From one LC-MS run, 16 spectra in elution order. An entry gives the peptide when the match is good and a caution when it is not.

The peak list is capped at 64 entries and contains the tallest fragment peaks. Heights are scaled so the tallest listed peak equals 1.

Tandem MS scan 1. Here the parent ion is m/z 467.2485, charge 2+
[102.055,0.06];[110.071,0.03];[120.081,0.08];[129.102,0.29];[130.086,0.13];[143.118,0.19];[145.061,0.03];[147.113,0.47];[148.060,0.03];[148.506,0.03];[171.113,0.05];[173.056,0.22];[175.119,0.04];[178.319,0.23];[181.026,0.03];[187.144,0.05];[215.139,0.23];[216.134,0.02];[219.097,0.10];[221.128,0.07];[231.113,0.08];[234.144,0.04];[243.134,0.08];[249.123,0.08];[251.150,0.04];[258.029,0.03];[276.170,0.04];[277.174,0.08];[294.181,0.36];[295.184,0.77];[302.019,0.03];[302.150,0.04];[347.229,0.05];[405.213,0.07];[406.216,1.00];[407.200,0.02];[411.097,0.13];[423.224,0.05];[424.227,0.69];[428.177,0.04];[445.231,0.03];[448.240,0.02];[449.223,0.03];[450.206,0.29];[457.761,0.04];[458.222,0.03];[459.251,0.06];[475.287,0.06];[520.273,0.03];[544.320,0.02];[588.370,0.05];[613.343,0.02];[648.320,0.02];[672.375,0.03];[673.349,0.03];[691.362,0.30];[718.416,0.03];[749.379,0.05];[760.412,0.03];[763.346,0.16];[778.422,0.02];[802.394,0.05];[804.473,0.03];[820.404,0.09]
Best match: LESEGATVK (prob. 0.85)
Theoretical neutral mass: 932.4815 Da
Matched intensity: 24%
Labelled peaks: imm E at 102.055; y1-H2O at 129.102; y1-NH3 at 130.086; y1 at 147.113; a2 at 215.139; b2 at 243.134; y3 at 347.229; y5 at 475.287; y7-H2O at 673.349; y7 at 691.362; y8-H2O at 802.394; y8 at 820.404

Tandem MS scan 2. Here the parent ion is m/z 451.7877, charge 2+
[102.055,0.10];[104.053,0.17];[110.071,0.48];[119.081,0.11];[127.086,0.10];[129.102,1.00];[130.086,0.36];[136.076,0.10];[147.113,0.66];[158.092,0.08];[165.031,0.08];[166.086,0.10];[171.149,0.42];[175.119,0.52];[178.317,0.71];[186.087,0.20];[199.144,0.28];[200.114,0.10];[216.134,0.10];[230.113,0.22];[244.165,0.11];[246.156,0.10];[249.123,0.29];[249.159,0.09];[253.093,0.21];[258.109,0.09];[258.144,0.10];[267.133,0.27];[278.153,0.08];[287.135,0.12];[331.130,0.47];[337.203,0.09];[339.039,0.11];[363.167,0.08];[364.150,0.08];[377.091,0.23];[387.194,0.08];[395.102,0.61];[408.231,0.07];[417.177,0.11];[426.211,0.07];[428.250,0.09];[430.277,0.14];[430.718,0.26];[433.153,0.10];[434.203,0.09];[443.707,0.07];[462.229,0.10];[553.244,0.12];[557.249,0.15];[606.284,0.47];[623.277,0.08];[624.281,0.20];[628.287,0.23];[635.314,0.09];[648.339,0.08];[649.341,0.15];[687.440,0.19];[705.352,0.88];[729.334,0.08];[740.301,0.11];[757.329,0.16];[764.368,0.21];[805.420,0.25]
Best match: unassigned

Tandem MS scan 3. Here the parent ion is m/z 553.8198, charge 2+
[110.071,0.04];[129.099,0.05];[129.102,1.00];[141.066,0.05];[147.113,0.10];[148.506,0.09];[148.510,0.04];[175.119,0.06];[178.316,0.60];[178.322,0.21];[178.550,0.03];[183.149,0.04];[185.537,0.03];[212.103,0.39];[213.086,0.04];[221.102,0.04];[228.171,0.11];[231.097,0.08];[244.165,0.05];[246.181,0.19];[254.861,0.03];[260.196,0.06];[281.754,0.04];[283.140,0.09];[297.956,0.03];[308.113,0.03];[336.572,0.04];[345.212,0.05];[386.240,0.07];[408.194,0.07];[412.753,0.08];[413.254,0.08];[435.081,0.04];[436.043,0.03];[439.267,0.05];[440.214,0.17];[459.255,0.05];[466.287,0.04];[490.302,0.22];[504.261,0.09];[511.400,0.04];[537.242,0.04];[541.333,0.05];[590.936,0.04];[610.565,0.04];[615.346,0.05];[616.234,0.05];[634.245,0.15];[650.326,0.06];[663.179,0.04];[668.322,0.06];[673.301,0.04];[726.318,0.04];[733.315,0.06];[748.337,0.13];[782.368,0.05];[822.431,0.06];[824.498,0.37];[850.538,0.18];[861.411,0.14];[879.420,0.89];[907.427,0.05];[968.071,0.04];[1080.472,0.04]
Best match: none found

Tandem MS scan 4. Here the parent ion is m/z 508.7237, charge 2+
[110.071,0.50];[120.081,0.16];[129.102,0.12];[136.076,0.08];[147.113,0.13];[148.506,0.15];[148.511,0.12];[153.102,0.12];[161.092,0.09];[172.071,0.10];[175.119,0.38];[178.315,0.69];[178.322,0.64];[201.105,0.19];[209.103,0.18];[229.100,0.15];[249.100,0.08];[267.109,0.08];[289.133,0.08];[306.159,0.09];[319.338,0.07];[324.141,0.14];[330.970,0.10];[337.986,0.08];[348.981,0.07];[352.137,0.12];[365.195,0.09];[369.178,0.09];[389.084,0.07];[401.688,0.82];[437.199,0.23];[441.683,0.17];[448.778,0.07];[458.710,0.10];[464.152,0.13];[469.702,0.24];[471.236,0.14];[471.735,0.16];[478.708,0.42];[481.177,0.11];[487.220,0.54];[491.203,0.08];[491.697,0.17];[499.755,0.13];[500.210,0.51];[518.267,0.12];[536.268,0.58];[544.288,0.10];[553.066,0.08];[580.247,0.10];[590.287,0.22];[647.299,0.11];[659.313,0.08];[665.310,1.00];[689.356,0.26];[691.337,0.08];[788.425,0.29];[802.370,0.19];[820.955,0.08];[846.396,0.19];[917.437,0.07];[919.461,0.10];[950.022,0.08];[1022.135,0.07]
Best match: not identified

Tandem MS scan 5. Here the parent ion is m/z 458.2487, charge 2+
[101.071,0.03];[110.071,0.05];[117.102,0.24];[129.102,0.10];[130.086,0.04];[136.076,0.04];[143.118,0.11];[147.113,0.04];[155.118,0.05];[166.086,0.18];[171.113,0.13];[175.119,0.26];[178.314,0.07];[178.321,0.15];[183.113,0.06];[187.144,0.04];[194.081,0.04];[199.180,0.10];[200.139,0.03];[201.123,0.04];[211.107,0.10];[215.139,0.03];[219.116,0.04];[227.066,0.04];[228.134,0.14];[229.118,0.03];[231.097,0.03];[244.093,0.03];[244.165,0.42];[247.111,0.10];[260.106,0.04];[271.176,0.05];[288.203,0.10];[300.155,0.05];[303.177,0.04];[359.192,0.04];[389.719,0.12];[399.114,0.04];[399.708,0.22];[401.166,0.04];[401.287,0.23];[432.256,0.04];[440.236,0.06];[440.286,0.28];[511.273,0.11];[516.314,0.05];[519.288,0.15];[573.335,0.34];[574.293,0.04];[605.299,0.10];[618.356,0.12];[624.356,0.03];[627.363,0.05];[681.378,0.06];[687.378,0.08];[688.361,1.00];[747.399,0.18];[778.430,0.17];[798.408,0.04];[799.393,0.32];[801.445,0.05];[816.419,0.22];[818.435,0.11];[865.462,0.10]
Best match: VQDGDIIR (prob. 0.99)
Theoretical neutral mass: 914.4821 Da
Matched intensity: 44%
Labelled peaks: imm Q at 101.071; y1 at 175.119; a2 at 200.139; internal DI-CO at 201.123; b2-NH3 at 211.107; b2 at 228.134; internal DI at 229.118; internal QD at 244.093; y2-NH3 at 271.176; y2 at 288.203; y7-H2O++ at 399.708; internal DGDI at 401.166; y3 at 401.287; y4 at 516.314; y5 at 573.335; y6 at 688.361; y7-H2O at 798.408; y7-NH3 at 799.393; y7 at 816.419

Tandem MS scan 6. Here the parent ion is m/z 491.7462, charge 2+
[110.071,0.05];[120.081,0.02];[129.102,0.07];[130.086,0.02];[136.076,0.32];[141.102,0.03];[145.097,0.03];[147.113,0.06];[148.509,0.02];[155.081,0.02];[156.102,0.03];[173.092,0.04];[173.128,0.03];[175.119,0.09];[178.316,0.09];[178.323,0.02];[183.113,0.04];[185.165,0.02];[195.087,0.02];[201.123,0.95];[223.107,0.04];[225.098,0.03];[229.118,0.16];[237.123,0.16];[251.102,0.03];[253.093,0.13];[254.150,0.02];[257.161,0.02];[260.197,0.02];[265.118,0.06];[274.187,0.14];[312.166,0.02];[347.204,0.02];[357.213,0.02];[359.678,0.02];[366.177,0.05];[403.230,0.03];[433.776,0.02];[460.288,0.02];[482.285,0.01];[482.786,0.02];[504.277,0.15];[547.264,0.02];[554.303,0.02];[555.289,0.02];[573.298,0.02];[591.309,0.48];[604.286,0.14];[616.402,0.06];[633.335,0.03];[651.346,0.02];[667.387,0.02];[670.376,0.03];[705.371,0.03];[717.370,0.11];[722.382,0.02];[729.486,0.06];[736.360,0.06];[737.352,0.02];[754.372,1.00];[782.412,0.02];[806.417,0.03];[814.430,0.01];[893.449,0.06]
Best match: DIYSTEVR (prob. 0.75); EVYSTEVR (prob. 0.15)
Labelled peaks for the first candidate: imm Y at 136.076; y1 at 175.119; a2 at 201.123; internal YS-CO at 223.107; b2 at 229.118; internal YS at 251.102; y2-NH3 at 257.161; y2 at 274.187; y3 at 403.230; y4 at 504.277; y5-H2O at 573.298; y5 at 591.309; y6-H2O at 736.360; y6-NH3 at 737.352; y6 at 754.372
Probable co-eluting peptide: DHILTAALK (2+), giving y1 at 147.113; b2 at 253.093; y2 at 260.197; b3 at 366.177; y6 at 616.402; b6 at 651.346; b7 at 722.382; y7 at 729.486

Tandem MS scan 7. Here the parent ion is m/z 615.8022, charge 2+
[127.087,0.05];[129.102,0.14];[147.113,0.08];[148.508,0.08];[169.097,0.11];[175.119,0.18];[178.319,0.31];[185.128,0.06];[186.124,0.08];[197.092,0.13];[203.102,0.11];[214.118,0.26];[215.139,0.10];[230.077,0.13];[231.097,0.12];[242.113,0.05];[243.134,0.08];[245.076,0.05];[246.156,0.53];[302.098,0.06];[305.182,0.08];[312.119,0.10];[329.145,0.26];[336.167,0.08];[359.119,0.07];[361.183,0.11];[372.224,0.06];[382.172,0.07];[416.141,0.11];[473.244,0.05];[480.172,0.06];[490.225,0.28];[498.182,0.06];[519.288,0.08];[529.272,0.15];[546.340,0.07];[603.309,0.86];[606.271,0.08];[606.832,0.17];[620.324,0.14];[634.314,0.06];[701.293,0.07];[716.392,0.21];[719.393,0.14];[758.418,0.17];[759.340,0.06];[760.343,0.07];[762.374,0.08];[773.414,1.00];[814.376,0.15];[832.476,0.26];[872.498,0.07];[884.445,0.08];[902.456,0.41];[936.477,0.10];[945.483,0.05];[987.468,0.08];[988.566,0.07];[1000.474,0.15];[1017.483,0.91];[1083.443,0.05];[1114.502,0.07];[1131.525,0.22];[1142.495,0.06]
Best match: unknown

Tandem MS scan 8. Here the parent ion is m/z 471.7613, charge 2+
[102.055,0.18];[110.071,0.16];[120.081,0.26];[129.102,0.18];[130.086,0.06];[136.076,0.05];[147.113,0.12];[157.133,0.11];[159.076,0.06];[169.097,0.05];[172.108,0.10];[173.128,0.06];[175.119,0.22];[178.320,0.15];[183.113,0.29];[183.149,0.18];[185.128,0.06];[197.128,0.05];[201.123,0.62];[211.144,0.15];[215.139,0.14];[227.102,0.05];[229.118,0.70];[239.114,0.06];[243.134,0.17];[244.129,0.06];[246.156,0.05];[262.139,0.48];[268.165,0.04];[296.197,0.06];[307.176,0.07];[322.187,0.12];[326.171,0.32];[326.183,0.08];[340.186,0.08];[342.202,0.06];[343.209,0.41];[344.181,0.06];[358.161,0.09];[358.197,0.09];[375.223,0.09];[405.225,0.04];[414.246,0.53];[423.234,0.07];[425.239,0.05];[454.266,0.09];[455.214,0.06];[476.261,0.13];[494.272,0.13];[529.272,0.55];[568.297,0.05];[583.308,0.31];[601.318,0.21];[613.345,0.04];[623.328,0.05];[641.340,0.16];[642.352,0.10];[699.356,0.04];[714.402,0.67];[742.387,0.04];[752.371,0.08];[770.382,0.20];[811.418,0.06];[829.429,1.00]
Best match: LDLEPIDK (prob. 0.90)
Theoretical neutral mass: 941.5070 Da
Matched intensity: 57%
Labelled peaks: imm E at 102.055; y1-H2O at 129.102; y1-NH3 at 130.086; y1 at 147.113; internal PI-CO at 183.149; a2 at 201.123; internal PI at 211.144; internal LE-CO at 215.139; internal EP at 227.102; b2 at 229.118; internal LE at 243.134; y2-H2O at 244.129; y2 at 262.139; internal PID at 326.171; internal LEP at 340.186; b3 at 342.202; internal DLE at 358.161; y3-NH3 at 358.197; y3 at 375.223; y4-H2O at 454.266; internal DLEP at 455.214; b5 at 568.297; y5-H2O at 583.308; y5 at 601.318; y6 at 714.402; y7-H2O at 811.418; y7 at 829.429
Probable co-eluting peptide: ALHTAFELDAPAR (3+), giving y1 at 175.119; b2 at 185.128; y2 at 246.156; b3 at 322.187; y3 at 343.209; y4 at 414.246; b4 at 423.234; b5 at 494.272; y5 at 529.272; b6 at 641.340; y6 at 642.352; b7 at 770.382

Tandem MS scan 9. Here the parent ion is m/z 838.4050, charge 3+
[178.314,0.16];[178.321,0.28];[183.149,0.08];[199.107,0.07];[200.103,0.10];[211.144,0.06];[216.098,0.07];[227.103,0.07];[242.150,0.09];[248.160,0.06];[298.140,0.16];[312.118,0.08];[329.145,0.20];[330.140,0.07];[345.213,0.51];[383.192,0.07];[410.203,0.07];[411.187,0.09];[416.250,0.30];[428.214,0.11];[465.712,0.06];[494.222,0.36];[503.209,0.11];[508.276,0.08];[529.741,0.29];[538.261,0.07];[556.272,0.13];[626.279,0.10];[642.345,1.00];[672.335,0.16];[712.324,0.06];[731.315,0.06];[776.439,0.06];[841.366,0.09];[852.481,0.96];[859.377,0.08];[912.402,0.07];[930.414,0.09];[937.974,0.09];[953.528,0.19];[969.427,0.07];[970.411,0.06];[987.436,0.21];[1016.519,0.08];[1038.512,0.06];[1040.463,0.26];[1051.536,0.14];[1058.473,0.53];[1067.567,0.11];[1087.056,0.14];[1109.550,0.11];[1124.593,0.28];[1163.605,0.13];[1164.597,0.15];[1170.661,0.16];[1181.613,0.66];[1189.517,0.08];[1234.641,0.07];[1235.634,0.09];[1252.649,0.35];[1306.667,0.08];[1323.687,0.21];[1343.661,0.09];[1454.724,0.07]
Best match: unknown
Some peaks fit a peptide that may have been co-isolated: QAEVQSSEAGAMAAGGNTPLPEAPTK (3+), giving b2 at 200.103; y2 at 248.160; b3 at 329.145; y3 at 345.213; y4 at 416.250; b4 at 428.214; b5 at 556.272; y6 at 642.345; y8 at 852.481; b8 at 859.377; b9 at 930.414; y9 at 953.528; b10 at 987.436; b11 at 1058.473; y10 at 1067.567; y11 at 1124.593; y12 at 1181.613; b12 at 1189.517; y13 at 1252.649; y14 at 1323.687; y15 at 1454.724

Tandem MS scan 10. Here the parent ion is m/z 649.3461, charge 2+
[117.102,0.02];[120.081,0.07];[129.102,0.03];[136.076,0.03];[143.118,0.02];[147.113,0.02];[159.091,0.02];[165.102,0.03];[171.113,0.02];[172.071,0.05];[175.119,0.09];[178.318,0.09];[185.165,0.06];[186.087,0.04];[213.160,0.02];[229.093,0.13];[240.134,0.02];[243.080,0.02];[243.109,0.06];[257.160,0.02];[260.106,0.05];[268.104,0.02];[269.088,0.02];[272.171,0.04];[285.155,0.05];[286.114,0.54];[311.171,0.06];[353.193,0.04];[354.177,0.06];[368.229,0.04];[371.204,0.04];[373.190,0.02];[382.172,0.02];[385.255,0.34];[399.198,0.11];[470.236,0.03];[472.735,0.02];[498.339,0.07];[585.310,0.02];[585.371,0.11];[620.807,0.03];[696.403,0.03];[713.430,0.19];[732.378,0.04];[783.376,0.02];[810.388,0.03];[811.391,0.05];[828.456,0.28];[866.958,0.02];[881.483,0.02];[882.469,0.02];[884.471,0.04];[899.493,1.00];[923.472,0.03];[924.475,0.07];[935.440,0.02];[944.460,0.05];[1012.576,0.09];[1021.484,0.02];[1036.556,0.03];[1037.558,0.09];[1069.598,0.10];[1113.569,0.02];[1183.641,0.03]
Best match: LGNQGENSPLLR (prob. 0.60); LGNQGENSLPLR (prob. 0.10)
Labelled peaks for the first candidate: a2 at 143.118; b2 at 171.113; y1 at 175.119; a3 at 257.160; b3 at 285.155; b5 at 470.236; y4 at 498.339; y5 at 585.371; y7 at 828.456

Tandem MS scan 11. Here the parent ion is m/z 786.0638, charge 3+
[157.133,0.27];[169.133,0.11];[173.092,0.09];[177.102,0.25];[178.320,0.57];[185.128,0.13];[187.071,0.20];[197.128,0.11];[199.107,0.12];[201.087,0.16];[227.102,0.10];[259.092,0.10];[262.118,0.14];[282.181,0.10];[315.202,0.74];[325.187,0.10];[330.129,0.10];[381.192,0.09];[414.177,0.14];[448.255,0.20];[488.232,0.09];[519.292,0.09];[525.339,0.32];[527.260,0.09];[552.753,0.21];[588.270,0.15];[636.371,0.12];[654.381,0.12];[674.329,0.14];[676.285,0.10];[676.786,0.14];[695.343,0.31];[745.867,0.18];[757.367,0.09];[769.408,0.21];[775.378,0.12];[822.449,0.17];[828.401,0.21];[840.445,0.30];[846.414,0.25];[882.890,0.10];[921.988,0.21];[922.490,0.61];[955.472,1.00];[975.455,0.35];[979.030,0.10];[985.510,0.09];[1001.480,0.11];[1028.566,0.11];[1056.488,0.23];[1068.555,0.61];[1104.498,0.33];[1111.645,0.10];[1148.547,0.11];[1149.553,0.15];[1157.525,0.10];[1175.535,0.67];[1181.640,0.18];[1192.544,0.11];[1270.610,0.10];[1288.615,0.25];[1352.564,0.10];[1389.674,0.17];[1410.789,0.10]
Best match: unknown

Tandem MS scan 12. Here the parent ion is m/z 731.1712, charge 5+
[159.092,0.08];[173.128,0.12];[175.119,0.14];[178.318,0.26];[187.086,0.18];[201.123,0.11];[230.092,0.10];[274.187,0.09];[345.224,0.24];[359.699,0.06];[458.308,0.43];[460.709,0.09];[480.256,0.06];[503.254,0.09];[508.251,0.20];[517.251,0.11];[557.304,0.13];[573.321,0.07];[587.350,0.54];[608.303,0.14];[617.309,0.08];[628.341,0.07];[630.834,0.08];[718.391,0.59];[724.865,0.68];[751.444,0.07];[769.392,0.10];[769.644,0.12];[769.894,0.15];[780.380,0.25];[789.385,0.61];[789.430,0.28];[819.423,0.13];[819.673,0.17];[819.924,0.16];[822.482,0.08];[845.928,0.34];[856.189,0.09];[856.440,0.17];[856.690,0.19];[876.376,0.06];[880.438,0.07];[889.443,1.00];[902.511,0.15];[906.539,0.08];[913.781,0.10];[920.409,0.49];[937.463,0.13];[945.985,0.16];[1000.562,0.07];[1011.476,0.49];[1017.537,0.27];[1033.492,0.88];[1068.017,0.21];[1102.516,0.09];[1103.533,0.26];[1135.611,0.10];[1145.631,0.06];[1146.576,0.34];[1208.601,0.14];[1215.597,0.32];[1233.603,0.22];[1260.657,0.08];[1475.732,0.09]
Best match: none found
Some peaks fit a peptide that may have been co-isolated: LADAHPAEDLLSLEGMDKDLAMELAVR (4+), giving y1 at 175.119; y2 at 274.187; y3 at 345.224; y4 at 458.308; b5 at 508.251; y5 at 587.350; y6 at 718.391; y7 at 789.430; y8 at 902.511; b9 at 920.409; y9 at 1017.537; b10 at 1033.492; y10 at 1145.631; b11 at 1146.576; b12 at 1233.603; y11 at 1260.657; b14 at 1475.732

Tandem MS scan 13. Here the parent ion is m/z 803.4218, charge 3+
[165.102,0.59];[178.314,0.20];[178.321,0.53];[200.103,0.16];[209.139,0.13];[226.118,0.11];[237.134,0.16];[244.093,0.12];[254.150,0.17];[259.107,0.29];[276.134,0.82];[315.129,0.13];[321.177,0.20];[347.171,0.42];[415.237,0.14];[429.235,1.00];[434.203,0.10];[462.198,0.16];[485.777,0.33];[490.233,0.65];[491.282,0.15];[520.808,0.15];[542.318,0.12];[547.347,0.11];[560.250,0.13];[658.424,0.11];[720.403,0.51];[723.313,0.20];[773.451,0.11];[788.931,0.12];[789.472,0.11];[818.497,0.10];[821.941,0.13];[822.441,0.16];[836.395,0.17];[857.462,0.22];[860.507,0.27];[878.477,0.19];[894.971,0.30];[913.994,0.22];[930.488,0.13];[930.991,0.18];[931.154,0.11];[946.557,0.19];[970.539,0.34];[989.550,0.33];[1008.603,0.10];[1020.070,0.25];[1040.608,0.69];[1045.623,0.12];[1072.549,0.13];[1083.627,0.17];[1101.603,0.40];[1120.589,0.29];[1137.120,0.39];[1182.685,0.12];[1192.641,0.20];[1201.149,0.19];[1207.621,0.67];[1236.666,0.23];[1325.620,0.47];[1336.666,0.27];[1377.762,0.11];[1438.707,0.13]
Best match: HVDLIAAHILPFWEYIPMDK (prob. 0.85); HVDLIAAHILPYWEFIPMDK (prob. 0.05)
Theoretical neutral mass: 2407.2399 Da
Matched intensity: 31%
Labelled peaks for the first candidate: a2 at 209.139; b2 at 237.134; b8++ at 429.235; b9++ at 485.777; y4 at 490.233; b10++ at 542.318; internal PFWE at 560.250; b7 at 720.403; internal PFWEY at 723.313; b14++ at 821.941; b14++ isotope at 822.441; internal PFWEYI at 836.395; b8 at 857.462; b9 at 970.539; b10 at 1083.627; y10 at 1325.620; y11 at 1438.707
Probable co-eluting peptide: FQAAGDFAQAYVIAHEIGHHVQTLLGISSK (4+), giving b2 at 276.134; y3 at 321.177; b3 at 347.171; y5 at 491.282; y8 at 818.497; y9 at 946.557; y10 at 1045.623; y11 at 1182.685

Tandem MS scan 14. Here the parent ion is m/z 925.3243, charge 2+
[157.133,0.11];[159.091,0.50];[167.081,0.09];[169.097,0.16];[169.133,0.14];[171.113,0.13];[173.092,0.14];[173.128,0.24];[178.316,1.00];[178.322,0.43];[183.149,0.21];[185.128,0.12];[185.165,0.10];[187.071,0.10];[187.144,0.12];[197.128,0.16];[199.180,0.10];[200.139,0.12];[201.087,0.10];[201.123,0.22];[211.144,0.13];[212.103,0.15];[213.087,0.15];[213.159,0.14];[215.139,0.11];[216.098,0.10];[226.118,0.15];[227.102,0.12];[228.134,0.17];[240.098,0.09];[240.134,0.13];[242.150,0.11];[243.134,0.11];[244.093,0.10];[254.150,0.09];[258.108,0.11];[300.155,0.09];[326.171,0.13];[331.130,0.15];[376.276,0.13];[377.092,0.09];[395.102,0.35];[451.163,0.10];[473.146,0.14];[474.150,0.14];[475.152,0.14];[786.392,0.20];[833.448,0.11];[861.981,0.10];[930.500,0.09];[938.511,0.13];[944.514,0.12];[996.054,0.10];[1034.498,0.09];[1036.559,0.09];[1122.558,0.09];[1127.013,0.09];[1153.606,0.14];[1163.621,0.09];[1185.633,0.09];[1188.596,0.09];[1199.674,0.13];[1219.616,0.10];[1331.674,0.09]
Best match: no reliable match

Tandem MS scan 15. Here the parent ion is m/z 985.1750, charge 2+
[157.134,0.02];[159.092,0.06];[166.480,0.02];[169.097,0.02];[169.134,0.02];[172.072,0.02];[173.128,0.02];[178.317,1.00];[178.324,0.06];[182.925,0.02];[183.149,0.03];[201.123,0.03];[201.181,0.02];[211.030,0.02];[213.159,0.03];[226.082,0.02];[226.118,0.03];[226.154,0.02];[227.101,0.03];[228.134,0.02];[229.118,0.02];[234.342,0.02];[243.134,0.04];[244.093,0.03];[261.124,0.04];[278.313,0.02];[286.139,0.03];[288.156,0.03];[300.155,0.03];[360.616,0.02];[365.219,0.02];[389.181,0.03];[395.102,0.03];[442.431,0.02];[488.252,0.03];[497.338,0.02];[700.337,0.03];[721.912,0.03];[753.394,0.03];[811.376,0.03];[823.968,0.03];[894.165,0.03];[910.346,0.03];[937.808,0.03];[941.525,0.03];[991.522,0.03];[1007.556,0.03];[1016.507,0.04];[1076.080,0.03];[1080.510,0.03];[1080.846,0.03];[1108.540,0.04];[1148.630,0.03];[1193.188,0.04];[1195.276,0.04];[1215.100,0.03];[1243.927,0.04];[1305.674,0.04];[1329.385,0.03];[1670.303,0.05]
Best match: none found

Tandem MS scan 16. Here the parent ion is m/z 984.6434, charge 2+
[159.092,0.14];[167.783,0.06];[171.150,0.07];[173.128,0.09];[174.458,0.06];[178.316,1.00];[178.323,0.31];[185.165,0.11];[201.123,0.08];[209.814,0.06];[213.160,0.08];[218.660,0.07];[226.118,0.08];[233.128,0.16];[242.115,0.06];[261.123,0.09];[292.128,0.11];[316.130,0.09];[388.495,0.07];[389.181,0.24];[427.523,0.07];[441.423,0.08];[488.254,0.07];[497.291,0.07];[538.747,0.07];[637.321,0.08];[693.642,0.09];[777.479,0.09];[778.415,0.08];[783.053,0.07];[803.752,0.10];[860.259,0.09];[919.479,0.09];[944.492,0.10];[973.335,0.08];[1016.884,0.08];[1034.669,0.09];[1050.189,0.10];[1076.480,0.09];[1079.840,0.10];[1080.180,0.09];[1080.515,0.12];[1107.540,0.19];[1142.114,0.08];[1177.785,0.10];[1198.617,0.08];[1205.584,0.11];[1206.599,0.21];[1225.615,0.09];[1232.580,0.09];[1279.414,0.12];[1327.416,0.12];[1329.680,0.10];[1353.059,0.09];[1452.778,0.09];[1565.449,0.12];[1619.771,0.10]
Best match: not identified

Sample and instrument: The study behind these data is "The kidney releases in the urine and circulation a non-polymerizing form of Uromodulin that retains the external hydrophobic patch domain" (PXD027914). Protease: trypsin. How were the ions fragmented? By HCD.